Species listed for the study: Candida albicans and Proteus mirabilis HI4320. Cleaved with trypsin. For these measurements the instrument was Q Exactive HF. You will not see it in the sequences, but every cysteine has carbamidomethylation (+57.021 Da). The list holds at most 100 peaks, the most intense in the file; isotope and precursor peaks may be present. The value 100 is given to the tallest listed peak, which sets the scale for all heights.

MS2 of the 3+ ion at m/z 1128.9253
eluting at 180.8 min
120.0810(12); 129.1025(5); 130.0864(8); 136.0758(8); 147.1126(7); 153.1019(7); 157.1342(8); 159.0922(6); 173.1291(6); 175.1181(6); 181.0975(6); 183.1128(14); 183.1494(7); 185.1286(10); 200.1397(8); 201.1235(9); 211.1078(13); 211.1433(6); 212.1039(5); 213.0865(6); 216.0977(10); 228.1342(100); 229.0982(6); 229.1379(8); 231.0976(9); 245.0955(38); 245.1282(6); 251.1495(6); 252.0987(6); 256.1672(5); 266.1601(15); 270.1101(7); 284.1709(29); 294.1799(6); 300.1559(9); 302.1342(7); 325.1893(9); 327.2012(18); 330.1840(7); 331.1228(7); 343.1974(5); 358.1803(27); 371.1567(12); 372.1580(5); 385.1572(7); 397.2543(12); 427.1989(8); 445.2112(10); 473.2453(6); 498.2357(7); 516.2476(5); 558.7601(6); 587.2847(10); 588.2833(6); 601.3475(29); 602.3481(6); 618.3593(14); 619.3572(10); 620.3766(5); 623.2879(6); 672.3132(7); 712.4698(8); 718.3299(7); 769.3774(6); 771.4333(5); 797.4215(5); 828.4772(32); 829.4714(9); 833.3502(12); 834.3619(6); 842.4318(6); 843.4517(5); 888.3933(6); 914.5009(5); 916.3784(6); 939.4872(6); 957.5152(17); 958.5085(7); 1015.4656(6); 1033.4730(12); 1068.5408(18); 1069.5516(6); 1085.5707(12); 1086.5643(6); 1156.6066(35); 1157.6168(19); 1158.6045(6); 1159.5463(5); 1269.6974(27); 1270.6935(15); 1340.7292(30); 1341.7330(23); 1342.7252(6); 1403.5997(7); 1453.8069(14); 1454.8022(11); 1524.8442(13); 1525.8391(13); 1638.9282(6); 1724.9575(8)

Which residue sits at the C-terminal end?
Residue: lysine (K).

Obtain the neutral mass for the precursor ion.
A neutral mass of 3383.754 Da follows from (m/z − 1.00728) × 3.

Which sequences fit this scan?
LNVPM[+15.9949]LSAAMDTVTEASLAIALAQEGGIGFIHK (confidence 0.95)

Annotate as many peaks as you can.
120.0810: F immonium, 129.1025: y1-18, 130.0864: y1-17, 147.1126: y1, 157.1342: LA-28 internal, 173.1291: LS-28 internal, 183.1128: LS-18 internal, 185.1286: LA internal, 200.1397: a2, 201.1235: LS internal, 211.1078: b2-17, 213.0865: TE-18 internal, 228.1342: b2, 229.1379: b2 13C, 231.0976: TE internal, 245.0955: PM[+15.9949] internal, 251.1495: IH internal, 256.1672: AIA internal, 266.1601: y2-18, 284.1709: y2, 302.1342: TEA internal, 327.2012: b3, 343.1974: LSAA internal, 358.1803: PM[+15.9949]L internal, 397.2543: y3, 445.2112: PM[+15.9949]LS internal, 516.2476: PM[+15.9949]LSA internal, 587.2847: PM[+15.9949]LSAA internal, 588.2833: PM[+15.9949]LSAA internal 13C, 601.3475: y5, 602.3481: y5 13C, 620.3766: b6-64, 828.4772: y8, 842.4318: b8, 939.4872: y9-18, 957.5152: y9, 1068.5408: y10-17, 1069.5516: y10-17 13C, 1085.5707: y10, 1156.6066: y11, 1157.6168: y11 13C, 1159.5463: b11, 1269.6974: y12, 1270.6935: y12 13C, 1340.7292: y13, 1341.7330: y13 13C, 1342.7252: y13 13C2, 1453.8069: y14, 1454.8022: y14 13C, 1524.8442: y15, 1525.8391: y15 13C, 1724.9575: y17

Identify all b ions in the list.
b2, b3, b8 and b11.